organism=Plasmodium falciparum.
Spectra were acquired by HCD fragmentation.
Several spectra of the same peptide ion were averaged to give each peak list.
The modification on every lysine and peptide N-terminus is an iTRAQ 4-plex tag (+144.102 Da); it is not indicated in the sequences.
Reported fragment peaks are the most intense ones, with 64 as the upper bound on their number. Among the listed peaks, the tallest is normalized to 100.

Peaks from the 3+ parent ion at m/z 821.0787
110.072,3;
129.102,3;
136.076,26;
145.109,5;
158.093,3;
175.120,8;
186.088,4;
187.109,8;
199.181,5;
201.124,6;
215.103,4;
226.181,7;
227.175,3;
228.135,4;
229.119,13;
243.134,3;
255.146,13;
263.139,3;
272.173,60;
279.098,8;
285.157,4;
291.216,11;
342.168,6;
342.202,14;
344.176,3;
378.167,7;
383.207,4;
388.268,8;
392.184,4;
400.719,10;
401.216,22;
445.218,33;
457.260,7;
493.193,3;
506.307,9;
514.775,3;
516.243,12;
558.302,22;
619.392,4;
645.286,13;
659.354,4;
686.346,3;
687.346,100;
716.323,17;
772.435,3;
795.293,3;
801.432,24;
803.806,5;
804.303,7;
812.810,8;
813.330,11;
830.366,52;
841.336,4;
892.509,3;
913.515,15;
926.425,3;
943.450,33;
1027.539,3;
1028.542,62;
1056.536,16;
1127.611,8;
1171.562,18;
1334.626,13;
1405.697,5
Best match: ANDLEILDVYDLINAEDEPR [0.99]
Mods: only the fixed ones
Calculated mass: 2460.2142 Da
Bonds covered: 16 of 19
Explained peaks: 175.120 is y(1) +R; 272.173 is y(2) +P; 401.216 is y(3) +E; 516.243 is y(4) +D; 645.286 is y(5) +E; 716.323 is y(6) +A; 830.366 is y(7) +N; 943.450 is y(8) +I; 1056.536 is y(9) +L; 1171.562 is y(10) +D; 1334.626 is y(11) +Y; 445.218 is b(3) +AND; 558.302 is b(4) +L; 687.346 is b(5) +E; 913.515 is b(7) +IL; 1028.542 is b(8) +D; 1127.611 is b(9) +V; 1405.697 is b(11) +YD; 158.093 is y(1)-NH3; 255.146 is y(2)-NH3; 383.207 is y(3)-H2O; 926.425 is y(8)-NH3; 659.354 is a(5); 186.088 is int(NA); 187.109 is int(DV-CO); 199.181 is int(IL-CO); 201.124 is int(DL-CO); 215.103 is int(DV); 227.175 is int(IL); 228.135 is int(IN); 229.119 is int(DL); 243.134 is int(LE); 263.139 is int(VY); 279.098 is int(YD); 342.202 is int(ILD); 378.167 is int(DVY); 392.184 is int(YDL); 493.193 is int(DVYD); 136.076 is Y immonium; 145.109 is whole tag